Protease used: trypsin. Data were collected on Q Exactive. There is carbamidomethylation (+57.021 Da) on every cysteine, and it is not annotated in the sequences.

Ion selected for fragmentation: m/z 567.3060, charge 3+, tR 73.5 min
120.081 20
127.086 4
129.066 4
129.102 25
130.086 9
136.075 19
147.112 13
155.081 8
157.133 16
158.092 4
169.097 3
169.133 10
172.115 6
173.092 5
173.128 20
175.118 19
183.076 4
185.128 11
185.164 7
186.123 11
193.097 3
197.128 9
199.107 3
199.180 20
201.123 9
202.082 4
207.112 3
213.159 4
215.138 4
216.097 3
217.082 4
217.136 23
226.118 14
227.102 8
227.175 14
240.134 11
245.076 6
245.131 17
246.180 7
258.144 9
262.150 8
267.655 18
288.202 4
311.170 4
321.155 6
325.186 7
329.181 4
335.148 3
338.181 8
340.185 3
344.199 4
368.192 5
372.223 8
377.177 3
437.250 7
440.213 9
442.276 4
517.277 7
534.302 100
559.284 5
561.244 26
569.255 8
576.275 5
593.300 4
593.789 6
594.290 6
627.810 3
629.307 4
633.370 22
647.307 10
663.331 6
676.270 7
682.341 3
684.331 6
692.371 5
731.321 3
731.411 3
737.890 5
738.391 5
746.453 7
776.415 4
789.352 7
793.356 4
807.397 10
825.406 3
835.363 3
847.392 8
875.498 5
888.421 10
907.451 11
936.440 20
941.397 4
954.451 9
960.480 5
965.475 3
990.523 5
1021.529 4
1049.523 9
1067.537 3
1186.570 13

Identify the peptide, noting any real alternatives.
EAGKPQVDEIVPVYR
Match confidence: firm, 98%
Lower-ranked matches: -

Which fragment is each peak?
y_4 (534.302) | y_5 (633.370) | b_9-18 (936.440) | y_1 (175.118) | immonium Y (136.075) | y_4^2 (267.655) | b_8-18 (807.397) | b_10-18 (1049.523) | internal PQVD (440.213) | b_9 (954.451) | internal PQVDE (569.255) | y_2 (338.181) | y_3 (437.250) | internal PQV (325.186) | y_4-17 (517.277) | y_6 (746.453) | y_2-17 (321.155) | b_6-17 (594.290) | b_4-18 (368.192) | a_2 (173.092) | y_8 (990.523) | b_7-18 (692.371) | y_7 (875.498) | b_6-18 (593.300) | b_2-18 (183.076) | y_1-17 (158.092) | b_8 (825.406) | internal PQVDEI (682.341) | b_10 (1067.537)
Probable second peptide in the scan: LAGSIAPEIYGHEDVK (3+), giving y_1 (147.112) | b_2 (185.128) | y_2 (246.180) | b_4 (329.181) | y_6 (684.331) | y_7 (847.392) | y_8 (960.480) | y_10 (1186.570)